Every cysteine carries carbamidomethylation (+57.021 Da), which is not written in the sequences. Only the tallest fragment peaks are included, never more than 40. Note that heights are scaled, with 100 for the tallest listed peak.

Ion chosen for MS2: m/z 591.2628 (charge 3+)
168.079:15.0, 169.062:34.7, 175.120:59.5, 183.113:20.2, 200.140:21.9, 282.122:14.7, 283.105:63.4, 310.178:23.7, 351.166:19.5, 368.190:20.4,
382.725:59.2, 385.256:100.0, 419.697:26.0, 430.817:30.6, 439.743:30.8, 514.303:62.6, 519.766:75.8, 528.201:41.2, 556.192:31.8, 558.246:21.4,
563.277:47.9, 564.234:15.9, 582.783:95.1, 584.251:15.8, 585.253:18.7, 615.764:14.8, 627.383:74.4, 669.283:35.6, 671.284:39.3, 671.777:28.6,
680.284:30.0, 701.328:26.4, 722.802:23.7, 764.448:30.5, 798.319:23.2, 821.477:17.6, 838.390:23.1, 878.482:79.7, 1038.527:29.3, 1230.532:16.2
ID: QGNIEDNYHNYNYK
Match confidence: 90%
Alternatives: none in contention
Modified residues: none | Molecular formula: C77H106N22O27 | Monoisotopic mass: 1770.7598 Da | Backbone bonds with an ion: 6 of 13 | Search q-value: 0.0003 | Neutral mass: 1770.767 Da | Order not fixed by the main ion series: Q1-I4, N7-Y8, N10-N12, Y13-K14
Fragment assignments: 310.178 -> y2 | 701.328 -> y5 | 351.166 -> y5^2 | 838.390 -> y6 | 419.697 -> y6^2 | 558.246 -> y8^2 | 1230.532 -> y9 | 615.764 -> y9^2 | 680.284 -> y10^2 | 671.284 -> y10-H2O^2 | 671.777 -> y10-NH3^2 | 168.079 -> b2-H2O | 169.062 -> b2-NH3 | 282.122 -> b3-H2O | 283.105 -> b3-NH3 | 584.251 -> b10-H2O^2 | 722.802 -> b12-H2O^2 | 585.253 -> precursor-H2O^3
Probable co-eluting peptide: GSCGGHLEPLR/2 at m/z 591.79, with 175.120 -> y1 | 385.256 -> y3 | 514.303 -> y4 | 556.192 -> b6 | 627.383 -> y5 | 669.283 -> b7 | 764.448 -> y6 | 798.319 -> b8 | 878.482 -> y8

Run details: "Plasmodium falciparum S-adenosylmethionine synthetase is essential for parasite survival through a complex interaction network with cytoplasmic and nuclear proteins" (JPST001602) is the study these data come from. Digestion was done with trypsin. The peptide ions were fragmented by HCD.